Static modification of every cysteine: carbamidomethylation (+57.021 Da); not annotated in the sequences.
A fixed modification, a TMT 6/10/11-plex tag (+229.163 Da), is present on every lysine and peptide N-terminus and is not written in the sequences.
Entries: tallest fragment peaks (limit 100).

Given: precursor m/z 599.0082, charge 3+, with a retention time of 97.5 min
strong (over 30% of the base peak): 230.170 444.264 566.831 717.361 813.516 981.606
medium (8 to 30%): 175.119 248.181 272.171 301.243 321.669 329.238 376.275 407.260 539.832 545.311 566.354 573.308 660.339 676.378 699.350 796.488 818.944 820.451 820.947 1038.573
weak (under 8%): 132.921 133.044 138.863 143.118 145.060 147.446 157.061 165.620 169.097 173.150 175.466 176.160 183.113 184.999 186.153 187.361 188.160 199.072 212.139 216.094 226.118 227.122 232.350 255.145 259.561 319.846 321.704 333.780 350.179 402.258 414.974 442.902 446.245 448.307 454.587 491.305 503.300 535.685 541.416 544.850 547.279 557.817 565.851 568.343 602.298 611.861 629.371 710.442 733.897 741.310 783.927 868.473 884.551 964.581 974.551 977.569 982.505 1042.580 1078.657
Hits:
1) VDESGPPAPSKPR - 0.99
Calculated monoisotopic mass: 1794.0041 Da
Mass error: -0.8 ppm
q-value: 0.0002
Protein's organism: Homo sapiens
Assignments: 145.060 = int SG; 169.097 = int PA; 175.119 = y1; 230.170 = tag ion; 255.145 = y2-NH3; 272.171 = y2; 301.243 = a1; 329.238 = b1; 407.260 = y5++; 444.264 = b2; 491.305 = y7++; 539.832 = y8++; 545.311 = a3; 568.343 = y9++; 573.308 = b3; 611.861 = y10++; 660.339 = b4; 676.378 = y11++; 699.350 = b5-H2O; 710.442 = int PAPSK; 717.361 = b5; 733.897 = y12++; 796.488 = y5-NH3; 813.516 = y5; 884.551 = y6; 964.581 = y7-NH3; 981.606 = y7; 982.505 = b8; 1078.657 = y8

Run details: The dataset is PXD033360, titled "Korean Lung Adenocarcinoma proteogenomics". Taxon: Homo sapiens. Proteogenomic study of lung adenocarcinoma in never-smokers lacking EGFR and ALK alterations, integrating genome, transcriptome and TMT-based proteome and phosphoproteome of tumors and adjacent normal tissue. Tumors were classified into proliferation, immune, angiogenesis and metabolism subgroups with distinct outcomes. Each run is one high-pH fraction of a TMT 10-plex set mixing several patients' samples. Conditions of this sample: material: lung tissue; clinical group: never-smoker lung adenocarcinoma without EGFR or ALK alteration; extract: tryptic peptides, high-pH reversed-phase fraction, global proteome; fraction: 9. Proteins were subjected to digestion with trypsin. Instrument: Q Exactive (fragmentation by HCD).